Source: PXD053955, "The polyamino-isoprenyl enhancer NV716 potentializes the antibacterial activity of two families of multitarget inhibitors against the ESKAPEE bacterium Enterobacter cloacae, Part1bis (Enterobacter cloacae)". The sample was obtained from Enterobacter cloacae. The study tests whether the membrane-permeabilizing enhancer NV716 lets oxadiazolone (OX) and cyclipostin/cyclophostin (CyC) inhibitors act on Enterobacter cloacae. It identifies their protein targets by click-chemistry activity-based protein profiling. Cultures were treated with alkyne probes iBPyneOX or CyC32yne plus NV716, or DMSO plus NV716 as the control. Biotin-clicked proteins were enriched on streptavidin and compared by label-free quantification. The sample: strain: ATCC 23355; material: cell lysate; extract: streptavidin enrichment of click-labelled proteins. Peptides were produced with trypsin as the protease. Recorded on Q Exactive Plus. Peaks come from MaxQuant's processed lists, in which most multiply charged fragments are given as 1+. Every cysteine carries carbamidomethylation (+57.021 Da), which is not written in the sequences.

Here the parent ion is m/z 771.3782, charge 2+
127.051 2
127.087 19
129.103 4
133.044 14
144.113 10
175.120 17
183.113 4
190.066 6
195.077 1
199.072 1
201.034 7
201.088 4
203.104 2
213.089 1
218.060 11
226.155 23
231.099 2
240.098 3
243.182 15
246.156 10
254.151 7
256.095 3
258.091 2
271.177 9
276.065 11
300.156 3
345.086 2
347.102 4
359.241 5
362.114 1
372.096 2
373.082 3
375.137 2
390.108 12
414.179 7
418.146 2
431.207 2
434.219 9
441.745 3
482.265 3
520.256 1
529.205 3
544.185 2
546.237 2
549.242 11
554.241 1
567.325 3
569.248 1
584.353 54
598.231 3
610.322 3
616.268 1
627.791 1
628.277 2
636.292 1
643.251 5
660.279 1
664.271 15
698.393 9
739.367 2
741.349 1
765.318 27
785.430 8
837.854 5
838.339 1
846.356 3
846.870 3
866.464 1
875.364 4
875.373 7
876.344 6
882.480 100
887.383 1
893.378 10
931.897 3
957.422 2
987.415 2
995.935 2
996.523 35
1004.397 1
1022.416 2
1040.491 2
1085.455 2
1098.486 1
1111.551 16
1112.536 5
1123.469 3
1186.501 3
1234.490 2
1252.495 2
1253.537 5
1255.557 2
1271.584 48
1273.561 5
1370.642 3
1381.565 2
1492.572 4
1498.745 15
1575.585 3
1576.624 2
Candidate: K[+43.0058]VCDNPSNPQLAR, probable
Molecular formula: C62H104N22O22S; Mass error: +0.1 ppm; Observed mass: 1540.742 Da
Peak labels: 133.04: Imm-C(cam) | 144.11: a1 | 175.12: y1 | 243.18: a2 | 246.16: y2 | 254.15: b2-NH3 | 271.18: b2 | 276.07: int CD | 359.24: y3 | 375.14: int VCD | 390.11: int CDN | 414.18: b3-NH3 | 431.21: b3 | 441.75: y8 2+ | 529.21: b4-NH3 | 546.24: b4 | 567.33: y5-NH3 | 584.35: y5 | 636.29: y11 2+ | 643.25: b5-NH3 | 660.28: b5 | 698.39: y6 | 785.43: y7 | 882.48: y8 | 996.52: y9 | 1111.55: y10 | 1271.58: y11 | 1370.64: y12